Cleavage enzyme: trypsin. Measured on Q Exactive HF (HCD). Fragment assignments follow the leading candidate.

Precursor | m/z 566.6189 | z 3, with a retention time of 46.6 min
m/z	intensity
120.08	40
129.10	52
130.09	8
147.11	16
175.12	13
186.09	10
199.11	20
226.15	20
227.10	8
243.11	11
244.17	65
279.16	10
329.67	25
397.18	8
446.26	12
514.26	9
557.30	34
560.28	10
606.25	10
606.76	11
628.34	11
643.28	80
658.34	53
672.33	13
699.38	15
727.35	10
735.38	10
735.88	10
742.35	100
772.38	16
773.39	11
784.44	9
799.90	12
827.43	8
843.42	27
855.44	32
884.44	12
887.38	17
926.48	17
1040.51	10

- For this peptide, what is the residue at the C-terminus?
  It is lysine (K).

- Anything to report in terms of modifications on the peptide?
  Yes. Reportable: cyclisation to pyroglutamate on the N-terminus.

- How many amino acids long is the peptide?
  It contains 15 residues.

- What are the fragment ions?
  147.11,y1 +K
244.17,y2 +P
446.26,y4 +TT
658.34,y6 +PD
329.67,y6++
772.38,y7 +N
843.42,y8 +A
643.28,b5
742.35,b6 +V
855.44,b7 +I
926.48,b8 +A
1040.51,b9 +N
129.10,y1-H2O
130.09,y1-NH3
226.15,y2-H2O
560.28,b10-H2O++
186.09,internal-AN
199.11,internal-TP

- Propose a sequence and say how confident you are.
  {"[-17.0265]-QRPYDVIANPDTTPK": "99%"}

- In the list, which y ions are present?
  y1, y2, y4, y6, y7 and y8.

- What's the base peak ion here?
  The ion b6 gives the peak at m/z 742.35; it corresponds to the first 6 residues (QRPYDV), charge 1+.

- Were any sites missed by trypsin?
  None.

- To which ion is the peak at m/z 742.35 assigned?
  m/z 742.35, ion b6, the first 6 residues (QRPYDV), charge 1+.